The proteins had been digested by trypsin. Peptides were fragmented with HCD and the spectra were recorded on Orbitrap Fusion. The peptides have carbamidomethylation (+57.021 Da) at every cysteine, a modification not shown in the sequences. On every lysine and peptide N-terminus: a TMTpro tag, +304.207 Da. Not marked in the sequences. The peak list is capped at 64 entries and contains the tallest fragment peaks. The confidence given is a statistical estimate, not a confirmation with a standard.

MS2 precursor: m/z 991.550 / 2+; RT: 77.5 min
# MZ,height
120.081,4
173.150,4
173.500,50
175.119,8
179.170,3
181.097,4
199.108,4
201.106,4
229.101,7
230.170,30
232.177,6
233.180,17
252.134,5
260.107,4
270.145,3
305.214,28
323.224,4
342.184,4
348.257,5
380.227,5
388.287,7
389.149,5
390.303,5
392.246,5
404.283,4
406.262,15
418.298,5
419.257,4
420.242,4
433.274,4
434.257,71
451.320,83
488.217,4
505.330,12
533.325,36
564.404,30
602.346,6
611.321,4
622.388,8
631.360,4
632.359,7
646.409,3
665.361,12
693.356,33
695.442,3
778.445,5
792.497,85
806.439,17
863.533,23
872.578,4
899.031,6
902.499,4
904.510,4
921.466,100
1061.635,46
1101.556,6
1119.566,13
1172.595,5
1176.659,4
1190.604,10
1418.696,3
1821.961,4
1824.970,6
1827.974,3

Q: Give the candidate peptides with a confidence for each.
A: EVCLDPTAPMIK
Confidence: 0.99
Close rivals: -

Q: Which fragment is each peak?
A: 181.097 [internal PT-H2O] | 199.108 [internal PT] | 201.106 [internal PM-CO] | 229.101 [internal PM] | 252.134 [internal PTA-H2O] | 260.107 [internal VC] | 270.145 [internal PTA] | 305.214 [intact tag] | 342.184 [internal PMI] | 389.149 [internal CLD] | 406.262 [a1] | 434.257 [b1] | 451.320 [y1] | 488.217 [internal VCLD] | 505.330 [a2] | 533.325 [b2] | 564.404 [y2] | 611.321 [internal PTAPMI] | 665.361 [a3] | 693.356 [b3] | 695.442 [y3] | 778.445 [a4] | 792.497 [y4] | 806.439 [b4] | 863.533 [y5] | 921.466 [b5] | 1061.635 [y7] | 1101.556 [b7-H2O] | 1119.566 [b7] | 1172.595 [b8-H2O] | 1176.659 [y8] | 1190.604 [b8] | 1418.696 [b10]

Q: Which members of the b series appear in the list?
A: b1, b2, b3, b4, b5, b7, b8 and b10.

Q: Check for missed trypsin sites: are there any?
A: Zero.

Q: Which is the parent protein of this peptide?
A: CXC chemokine RTCK1 (Ppbp, A6KKE5), residues 90 to 101.

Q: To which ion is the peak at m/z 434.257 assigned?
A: Assignment for m/z 434.257: b1, i.e. the first residue (E), charge 1+.